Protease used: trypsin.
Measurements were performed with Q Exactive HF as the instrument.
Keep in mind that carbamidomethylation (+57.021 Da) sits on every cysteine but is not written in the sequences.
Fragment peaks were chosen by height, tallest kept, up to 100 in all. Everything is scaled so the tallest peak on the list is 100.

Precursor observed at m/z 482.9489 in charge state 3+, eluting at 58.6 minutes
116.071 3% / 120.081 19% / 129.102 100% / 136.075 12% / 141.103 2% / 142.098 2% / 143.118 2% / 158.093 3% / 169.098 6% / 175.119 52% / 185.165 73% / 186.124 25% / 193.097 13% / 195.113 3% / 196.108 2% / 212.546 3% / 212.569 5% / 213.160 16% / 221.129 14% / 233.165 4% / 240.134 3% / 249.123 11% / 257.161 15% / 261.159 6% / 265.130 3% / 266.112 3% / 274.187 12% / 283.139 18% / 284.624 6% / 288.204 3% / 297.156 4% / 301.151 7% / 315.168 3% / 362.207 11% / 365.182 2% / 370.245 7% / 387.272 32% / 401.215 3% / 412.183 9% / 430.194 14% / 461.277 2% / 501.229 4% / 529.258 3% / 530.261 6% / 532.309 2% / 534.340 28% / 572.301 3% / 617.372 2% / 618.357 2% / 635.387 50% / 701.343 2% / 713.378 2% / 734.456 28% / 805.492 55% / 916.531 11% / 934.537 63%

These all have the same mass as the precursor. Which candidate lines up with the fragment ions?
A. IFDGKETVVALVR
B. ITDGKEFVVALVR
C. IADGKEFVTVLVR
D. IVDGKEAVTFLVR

D, sequence IVDGKEAVTFLVR. Series b and y, matched ions: 4 for A, 3 for B, 3 for C and 10 for D.

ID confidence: 99%
Peak annotations: imm. F at 120.081, y1-NH3 at 158.093, y1 at 175.119, a2 at 185.165, int GK at 186.124, b2 at 213.160, int TF-CO at 221.129, int FL-CO at 233.165, int TF at 249.123, y2-NH3 at 257.161, int FL at 261.159, y2 at 274.187, int GKE-H2O at 297.156, int DGK at 301.151, int GKE at 315.168, int TFL at 362.207, y3-NH3 at 370.245, y3 at 387.272, int DGKE at 430.194, int VTFL at 461.277, y4 at 534.340, y5-H2O at 617.372, y5-NH3 at 618.357, y5 at 635.387, b7 at 713.378, y6 at 734.456, y7 at 805.492, y8-H2O at 916.531, y8 at 934.537